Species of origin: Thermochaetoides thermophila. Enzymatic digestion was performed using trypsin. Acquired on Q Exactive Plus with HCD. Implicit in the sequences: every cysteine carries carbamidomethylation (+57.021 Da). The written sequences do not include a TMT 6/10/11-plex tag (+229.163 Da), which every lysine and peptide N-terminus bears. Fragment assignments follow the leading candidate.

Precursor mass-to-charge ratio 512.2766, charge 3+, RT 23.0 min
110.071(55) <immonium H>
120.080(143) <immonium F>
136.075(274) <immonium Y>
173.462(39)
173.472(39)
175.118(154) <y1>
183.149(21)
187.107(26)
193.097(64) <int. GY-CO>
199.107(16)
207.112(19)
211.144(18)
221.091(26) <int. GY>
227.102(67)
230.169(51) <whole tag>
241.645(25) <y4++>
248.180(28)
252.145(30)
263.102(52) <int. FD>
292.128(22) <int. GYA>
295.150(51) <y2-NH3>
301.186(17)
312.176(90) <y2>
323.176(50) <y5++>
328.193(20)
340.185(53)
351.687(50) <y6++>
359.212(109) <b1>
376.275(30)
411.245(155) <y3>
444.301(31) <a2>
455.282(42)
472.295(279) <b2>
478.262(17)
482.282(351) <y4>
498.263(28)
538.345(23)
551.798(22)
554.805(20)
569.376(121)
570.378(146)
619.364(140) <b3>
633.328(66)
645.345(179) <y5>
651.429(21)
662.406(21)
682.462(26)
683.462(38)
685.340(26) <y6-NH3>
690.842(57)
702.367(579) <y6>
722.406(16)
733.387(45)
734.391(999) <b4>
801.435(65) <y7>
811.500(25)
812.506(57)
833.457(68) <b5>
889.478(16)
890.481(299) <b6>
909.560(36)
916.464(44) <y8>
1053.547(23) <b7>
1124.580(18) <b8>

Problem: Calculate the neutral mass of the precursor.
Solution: Result 1533.808 Da; calc: (m/z − 1.00728) × 3.

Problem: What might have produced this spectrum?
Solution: EIFDVGYAVHR 99%

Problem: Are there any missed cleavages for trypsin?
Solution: Zero.